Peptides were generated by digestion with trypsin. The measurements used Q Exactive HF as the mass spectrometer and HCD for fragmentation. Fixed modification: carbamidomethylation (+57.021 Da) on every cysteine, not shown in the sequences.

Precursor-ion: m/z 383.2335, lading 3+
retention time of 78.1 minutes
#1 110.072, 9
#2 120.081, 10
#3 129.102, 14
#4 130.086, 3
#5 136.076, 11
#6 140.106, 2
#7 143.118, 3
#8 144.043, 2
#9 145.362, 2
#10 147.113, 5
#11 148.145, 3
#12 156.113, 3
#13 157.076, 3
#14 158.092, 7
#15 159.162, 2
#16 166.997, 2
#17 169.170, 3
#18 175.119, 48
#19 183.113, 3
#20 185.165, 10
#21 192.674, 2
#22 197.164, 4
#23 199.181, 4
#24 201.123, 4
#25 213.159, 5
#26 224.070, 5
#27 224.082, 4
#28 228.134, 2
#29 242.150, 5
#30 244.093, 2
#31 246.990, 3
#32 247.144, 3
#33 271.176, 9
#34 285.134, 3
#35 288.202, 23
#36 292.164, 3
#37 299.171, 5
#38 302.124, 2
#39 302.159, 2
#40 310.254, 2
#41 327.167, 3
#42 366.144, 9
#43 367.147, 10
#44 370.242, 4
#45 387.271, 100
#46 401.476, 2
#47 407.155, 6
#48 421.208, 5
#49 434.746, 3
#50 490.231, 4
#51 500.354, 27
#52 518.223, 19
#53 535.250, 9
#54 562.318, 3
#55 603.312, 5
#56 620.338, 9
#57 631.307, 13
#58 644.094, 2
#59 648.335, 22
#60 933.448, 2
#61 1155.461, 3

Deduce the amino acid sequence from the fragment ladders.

The precursor at m/z 383.2335, charge 3+, has a neutral mass of 1146.679 Da.

Reading the y ions from the C-terminus, with water plus a proton (19.018) as the start:
y1 175.119: +156.101 = R
y2 288.202: +113.083 = L/I
y3 387.271: +99.069 = V
y4 500.354: +113.083 = L/I
Going from the last y ion to the whole peptide (MH+): 647.33 = an unread stretch

We read the b series from the N-terminus, starting from a proton (1.007):
b2 292.164: +291.157 = a mass that would fit K + Y
b3 421.208: +129.044 = E
b4 535.250: +114.042 = N
b5 648.335: +113.085 = L/I

Putting the steps together: {291.157}ENLLVLR. This is not a full sequence. Read L as L or I.

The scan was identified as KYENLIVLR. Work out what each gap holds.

291.157 = KY (calculated 291.158)
The whole peptide comes to 1146.676 Da, against 1146.679 measured.

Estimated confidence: almost certain
Marked peaks: 175.119 y1 | 288.202 y2 | 387.271 y3 | 500.354 y4 | 292.164 b2 | 421.208 b3 | 535.250 b4 | 648.335 b5 | 158.092 y1-NH3 | 271.176 y2-NH3 | 370.242 y3-NH3 | 518.223 b4-NH3 | 631.307 b5-NH3 | 620.338 a5 | 185.165 int(IV-CO) | 213.159 int(IV) | 228.134 int(NL) | 244.093 int(EN) | 407.155 int(YEN) | 136.076 immonium Y